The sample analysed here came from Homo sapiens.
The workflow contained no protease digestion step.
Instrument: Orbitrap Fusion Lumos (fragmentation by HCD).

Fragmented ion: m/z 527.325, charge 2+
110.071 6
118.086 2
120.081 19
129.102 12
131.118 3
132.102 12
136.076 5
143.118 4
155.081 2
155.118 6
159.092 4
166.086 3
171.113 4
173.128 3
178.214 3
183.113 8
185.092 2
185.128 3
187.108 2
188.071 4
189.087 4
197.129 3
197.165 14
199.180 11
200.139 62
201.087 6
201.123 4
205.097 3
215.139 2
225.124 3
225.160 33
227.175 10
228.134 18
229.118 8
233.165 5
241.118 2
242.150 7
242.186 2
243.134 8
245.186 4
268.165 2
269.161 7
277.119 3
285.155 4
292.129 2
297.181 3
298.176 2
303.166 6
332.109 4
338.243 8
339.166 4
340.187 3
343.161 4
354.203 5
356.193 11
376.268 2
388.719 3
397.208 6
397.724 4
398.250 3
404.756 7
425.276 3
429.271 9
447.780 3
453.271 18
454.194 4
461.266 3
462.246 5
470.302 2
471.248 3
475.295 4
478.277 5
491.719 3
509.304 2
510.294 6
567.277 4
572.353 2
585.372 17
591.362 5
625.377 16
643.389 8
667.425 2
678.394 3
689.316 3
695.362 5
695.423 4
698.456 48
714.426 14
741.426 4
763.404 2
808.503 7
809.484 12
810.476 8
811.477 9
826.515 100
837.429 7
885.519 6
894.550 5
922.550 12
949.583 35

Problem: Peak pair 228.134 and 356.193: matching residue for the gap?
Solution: Taking the difference yields 128.059, in agreement with glutamine (Q), residue mass 128.059.

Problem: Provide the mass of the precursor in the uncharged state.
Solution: It is 1052.635 Da, since (m/z − 1.00728) × 2 gives that value.

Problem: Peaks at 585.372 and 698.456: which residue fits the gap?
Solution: Between the peaks lies a gap of 113.084, matching leucine or isoleucine (L/I), for which the residue mass is 113.084.

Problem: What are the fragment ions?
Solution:
826.515 y7
200.139 a2
698.456 y6
228.134 b2
585.372 y5
625.377 b5
809.484 y7-NH3
922.550 b8
132.102 y1
356.193 b3
227.175 y2-H2O
429.271 y4
183.113 internal SL-H2O
242.150 internal LQ
808.503 y7-H2O
404.756 y7-H2O^2
894.550 a8
201.123 internal SL
339.166 b3-NH3
245.186 y2
173.128 internal SL-CO
398.250 internal QLR
185.092 internal PS
470.302 y8^2
298.176 internal PSL

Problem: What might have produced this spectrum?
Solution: NLQLRPSLI [99%]